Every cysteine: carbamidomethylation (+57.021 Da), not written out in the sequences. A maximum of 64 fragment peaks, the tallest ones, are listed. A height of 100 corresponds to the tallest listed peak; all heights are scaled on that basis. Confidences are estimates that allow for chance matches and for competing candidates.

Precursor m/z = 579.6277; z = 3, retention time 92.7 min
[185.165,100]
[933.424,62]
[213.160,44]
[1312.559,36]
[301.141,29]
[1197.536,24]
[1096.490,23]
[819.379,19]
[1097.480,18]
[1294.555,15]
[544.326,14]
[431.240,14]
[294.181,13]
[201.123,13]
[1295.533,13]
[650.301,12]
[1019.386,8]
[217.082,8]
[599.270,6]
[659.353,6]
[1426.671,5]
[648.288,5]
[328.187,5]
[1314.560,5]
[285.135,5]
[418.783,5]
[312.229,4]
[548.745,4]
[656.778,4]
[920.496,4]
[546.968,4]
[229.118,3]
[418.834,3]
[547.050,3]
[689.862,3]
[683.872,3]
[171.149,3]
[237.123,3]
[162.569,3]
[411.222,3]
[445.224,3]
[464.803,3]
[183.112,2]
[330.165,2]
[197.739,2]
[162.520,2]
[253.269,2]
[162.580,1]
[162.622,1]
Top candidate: LVVIDTYNCDLHFK (confident)
Mods: only the fixed ones
Monoisotopic mass: 1735.8603 Da
Bonds covered: 11 of 13
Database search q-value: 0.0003
Fragment ions:
* 185.165 = a2
* 201.123 = int(ID-CO)
* 213.160 = b2
* 217.082 = int(DT)
* 229.118 = int(ID)
* 285.135 = int(HF)
* 294.181 = y2
* 312.229 = b3
* 328.187 = int(VID)
* 330.165 = int(IDT)
* 431.240 = y3
* 544.326 = y4
* 548.745 = y8^2
* 599.270 = y9^2
* 656.778 = y10^2
* 659.353 = y5
* 819.379 = y6
* 933.424 = y7
* 1096.490 = y8
* 1197.536 = y9
* 1294.555 = y10-H2O
* 1295.533 = y10-NH3
* 1312.559 = y10
* 1426.671 = b12-NH3

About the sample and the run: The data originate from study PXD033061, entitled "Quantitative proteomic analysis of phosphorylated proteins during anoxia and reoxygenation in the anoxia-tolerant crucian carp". Derived from Carassius carassius. The study asks how protein phosphorylation in the brain and liver of the anoxia-tolerant crucian carp changes during anoxia and reoxygenation. Fish were kept 5 days in normoxia, 5 days in anoxia, or 5 days in anoxia followed by 1 day of reoxygenation, and phosphopeptides were quantified label-free. This deposit holds only brain runs. Sample details: material: brain; extract: phosphopeptides (TiO2 enrichment). Proteolysis was carried out with trypsin. Mass spectrometer used: Q Exactive.